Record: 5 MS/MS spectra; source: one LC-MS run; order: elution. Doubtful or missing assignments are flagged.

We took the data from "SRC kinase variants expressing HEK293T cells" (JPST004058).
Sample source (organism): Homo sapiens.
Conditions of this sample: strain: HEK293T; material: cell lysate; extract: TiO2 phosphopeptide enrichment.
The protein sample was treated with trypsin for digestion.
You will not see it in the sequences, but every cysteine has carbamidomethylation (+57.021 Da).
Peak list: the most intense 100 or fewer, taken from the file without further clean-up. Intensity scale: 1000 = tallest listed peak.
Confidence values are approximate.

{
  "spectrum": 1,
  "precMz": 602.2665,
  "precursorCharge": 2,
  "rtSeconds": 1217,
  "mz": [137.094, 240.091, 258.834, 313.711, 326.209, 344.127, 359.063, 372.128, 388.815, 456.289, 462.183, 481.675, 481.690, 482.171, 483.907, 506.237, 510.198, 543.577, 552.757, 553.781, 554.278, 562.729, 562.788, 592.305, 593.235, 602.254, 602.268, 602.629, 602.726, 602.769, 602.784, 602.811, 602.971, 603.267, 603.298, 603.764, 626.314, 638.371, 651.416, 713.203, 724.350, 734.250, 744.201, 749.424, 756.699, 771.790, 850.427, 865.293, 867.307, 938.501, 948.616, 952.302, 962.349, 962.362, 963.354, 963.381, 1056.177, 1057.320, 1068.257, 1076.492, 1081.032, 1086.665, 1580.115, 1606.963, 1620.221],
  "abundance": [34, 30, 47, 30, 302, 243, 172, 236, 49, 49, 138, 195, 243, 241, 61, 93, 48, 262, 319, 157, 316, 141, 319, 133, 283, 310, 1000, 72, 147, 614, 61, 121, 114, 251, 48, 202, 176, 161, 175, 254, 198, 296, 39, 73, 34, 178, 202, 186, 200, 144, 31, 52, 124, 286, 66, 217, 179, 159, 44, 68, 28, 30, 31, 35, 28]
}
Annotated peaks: 734.250 y5 | 865.293 y6 +M | 962.349 y7 +P | 481.675 y7++ | 602.268 parent++ | 602.769 parent++ isotope | 963.354 y7 isotope
Proposed peptides:
- KLPMDY[Phospho]SNR: highly likely
Modified residues: phosphorylation on Y6

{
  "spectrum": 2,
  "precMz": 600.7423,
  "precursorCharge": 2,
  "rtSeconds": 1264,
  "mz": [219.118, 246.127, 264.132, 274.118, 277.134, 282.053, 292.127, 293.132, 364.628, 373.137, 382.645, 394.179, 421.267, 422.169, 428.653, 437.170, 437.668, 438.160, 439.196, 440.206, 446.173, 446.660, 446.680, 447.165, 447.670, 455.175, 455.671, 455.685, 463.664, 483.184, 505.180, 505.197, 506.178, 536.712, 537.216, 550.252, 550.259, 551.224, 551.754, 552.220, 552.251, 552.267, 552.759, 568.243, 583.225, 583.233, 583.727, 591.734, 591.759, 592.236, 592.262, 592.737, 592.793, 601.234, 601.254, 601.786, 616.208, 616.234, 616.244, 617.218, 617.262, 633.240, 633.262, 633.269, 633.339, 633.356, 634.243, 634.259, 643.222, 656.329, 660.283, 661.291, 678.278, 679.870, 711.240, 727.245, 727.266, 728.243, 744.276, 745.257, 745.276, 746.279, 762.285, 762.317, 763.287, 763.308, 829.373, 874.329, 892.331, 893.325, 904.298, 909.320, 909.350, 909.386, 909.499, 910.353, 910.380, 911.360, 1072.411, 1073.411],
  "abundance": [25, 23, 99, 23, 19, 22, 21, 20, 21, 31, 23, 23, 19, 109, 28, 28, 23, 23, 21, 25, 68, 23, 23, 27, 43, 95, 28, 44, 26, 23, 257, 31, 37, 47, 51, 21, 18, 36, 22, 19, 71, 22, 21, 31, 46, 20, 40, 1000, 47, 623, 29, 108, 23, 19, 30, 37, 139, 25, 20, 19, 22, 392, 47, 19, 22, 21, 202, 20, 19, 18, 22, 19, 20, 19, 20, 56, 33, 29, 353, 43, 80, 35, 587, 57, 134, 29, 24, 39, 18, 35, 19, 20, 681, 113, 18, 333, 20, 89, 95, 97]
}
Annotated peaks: 505.180 y3 +Y[Phospho]SR | 633.240 y4 +Q | 762.285 y5 +E | 909.350 y6 +F | 455.175 y6++ | 1072.411 y7 +Y | 536.712 y7++ | 292.127 b2 +QY | 439.196 b3 +F | 568.243 b4 +E | 616.208 y4-NH3 | 744.276 y5-H2O | 745.257 y5-NH3 | 373.137 y5-NH3++ | 892.331 y6-NH3 | 446.173 y6-H2O++ | 446.660 y6-NH3++ | 274.118 b2-H2O | 422.169 b3-NH3 | 551.224 b4-NH3 | 678.278 b5-H2O | 264.132 a2 | 551.754 parent-H3PO4++ | 591.734 parent-H2O++ | 537.216 y7++ isotope | 592.236 parent-H2O++ isotope | 592.737 parent-H2O++ 2nd isotope | 617.218 y4-NH3 isotope | 745.276 y5-H2O isotope | 746.279 y5-H2O 2nd isotope | 763.287 y5 isotope | 910.353 y6 isotope | 911.360 y6 2nd isotope | 1073.411 y7 isotope
Proposed peptides:
- QYFEQY[Phospho]SR: almost certain
Modified residues: phosphorylation on Y6

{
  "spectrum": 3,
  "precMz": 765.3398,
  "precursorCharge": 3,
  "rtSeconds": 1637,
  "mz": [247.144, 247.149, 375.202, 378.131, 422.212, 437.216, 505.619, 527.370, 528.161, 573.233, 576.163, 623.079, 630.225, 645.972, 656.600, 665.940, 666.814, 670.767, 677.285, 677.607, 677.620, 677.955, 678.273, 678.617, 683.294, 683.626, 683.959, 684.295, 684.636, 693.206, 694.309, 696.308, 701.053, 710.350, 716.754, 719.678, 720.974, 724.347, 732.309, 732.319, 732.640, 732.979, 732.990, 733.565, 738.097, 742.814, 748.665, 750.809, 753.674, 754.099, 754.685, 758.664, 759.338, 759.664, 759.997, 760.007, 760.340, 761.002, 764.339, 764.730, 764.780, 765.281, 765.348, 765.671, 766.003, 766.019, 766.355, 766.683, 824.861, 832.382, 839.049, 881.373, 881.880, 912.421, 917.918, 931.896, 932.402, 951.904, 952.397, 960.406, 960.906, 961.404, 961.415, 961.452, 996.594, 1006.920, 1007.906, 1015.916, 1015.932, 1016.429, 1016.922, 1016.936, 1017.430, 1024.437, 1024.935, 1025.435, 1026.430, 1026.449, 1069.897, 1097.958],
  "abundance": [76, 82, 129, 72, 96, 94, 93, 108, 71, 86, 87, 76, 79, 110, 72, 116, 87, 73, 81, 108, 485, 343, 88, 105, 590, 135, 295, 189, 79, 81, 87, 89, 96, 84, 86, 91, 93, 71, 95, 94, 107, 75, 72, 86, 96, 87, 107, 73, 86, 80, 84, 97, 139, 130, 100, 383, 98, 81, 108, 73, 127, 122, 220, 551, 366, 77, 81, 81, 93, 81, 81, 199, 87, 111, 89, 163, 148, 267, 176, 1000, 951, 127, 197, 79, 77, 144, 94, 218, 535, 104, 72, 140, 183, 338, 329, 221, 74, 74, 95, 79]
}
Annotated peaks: 759.338 y11++ | 881.373 y13++ +DE | 931.896 y14++ +T | 960.406 y15++ +G | 1024.437 y16++ +Q | 683.294 y16+++ | 732.319 y17+++ +F | 247.144 b2 +VF | 375.202 b3 +Q | 573.233 y8-NH3++ | 1015.916 y16-NH3++ | 683.626 y16+++ isotope | 683.959 y16+++ 2nd isotope | 684.295 y16+++ 3rd isotope | 881.880 y13++ isotope | 932.402 y14++ isotope | 960.906 y15++ isotope | 961.404 y15++ 2nd isotope | 961.415 y15++ 2nd isotope | 1024.935 y16++ isotope | 1025.435 y16++ 2nd isotope
Proposed peptides:
- VFQGTDEQLNDLY[Phospho]HNHQR: highly likely
Modified residues: phosphorylation on Y13

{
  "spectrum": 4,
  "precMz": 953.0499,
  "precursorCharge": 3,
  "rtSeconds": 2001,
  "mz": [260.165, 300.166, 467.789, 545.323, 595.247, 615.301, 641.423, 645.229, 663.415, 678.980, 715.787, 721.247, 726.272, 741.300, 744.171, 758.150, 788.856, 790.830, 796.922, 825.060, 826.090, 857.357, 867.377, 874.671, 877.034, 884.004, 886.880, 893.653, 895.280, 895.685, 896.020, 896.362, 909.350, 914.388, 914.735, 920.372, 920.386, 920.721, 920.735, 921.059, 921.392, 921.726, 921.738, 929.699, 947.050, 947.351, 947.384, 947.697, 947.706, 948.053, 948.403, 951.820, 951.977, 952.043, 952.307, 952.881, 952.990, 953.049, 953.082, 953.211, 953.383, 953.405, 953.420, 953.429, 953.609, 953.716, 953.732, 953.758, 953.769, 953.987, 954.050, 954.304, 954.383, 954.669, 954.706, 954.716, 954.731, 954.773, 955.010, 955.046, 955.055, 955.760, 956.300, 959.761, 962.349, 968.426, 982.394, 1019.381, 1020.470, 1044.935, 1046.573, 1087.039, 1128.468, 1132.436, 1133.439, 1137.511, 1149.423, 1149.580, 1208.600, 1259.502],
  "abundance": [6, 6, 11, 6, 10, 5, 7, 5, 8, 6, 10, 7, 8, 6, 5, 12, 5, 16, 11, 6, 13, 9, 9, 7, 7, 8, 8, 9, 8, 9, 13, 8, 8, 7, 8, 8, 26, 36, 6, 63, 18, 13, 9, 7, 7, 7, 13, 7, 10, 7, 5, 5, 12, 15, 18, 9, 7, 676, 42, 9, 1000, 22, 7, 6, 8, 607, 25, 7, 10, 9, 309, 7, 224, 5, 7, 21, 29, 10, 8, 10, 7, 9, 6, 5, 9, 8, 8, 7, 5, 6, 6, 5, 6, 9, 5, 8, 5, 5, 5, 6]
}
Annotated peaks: 595.247 y5 | 790.830 y13++ | 1019.381 b9 | 948.403 y8-H2O | 1020.470 y18-H3PO4++ | 920.386 parent-H3PO4+++ | 947.050 parent-H2O+++ | 947.384 parent-NH3+++ | 953.049 parent+++ | 920.721 parent-H3PO4+++ isotope | 921.059 parent-H3PO4+++ 2nd isotope | 921.392 parent-H3PO4+++ 3rd isotope | 953.383 parent+++ isotope
Proposed peptides:
- T[Phospho]AHNSEADLEESFNEHELEPSS[Phospho]PK: about even
- T[Phospho]AHNSEADLEESFNEHELEPS[Phospho]SPK: less likely

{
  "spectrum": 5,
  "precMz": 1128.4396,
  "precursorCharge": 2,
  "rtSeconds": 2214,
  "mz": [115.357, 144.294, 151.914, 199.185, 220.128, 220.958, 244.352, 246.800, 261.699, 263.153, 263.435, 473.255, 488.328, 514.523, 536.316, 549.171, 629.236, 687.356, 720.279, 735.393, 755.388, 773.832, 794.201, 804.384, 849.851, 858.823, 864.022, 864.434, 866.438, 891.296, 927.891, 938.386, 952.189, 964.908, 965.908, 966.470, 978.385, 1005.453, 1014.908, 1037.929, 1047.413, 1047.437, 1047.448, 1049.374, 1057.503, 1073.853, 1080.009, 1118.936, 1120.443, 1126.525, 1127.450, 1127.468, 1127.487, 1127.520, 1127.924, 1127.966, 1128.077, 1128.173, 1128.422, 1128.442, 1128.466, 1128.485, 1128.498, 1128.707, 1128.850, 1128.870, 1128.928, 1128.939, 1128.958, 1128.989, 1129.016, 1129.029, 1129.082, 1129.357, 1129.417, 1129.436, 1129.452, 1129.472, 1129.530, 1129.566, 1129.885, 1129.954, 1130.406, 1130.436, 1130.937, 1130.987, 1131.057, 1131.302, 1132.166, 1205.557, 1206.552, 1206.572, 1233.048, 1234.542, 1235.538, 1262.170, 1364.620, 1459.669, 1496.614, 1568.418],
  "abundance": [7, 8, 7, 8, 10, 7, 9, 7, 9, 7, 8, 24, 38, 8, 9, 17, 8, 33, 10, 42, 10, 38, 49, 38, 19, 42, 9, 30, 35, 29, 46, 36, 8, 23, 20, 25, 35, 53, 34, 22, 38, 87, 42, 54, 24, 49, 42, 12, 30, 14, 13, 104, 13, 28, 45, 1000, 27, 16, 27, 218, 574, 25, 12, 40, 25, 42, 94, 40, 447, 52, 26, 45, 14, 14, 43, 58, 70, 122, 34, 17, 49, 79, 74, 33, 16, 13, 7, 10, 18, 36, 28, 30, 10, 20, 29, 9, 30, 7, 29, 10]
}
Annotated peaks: 488.328 y4 | 1234.542 y10 | 891.296 b7 | 1128.442 parent++ | 1235.538 y10 isotope
Proposed peptides:
- CEEEDVEMSEDAY[Phospho]TVLTR: about even
- CEEEDVEMSEDAYTVLT[Phospho]R: less likely
- CEEEDVEMSEDAYT[Phospho]VLTR: less likely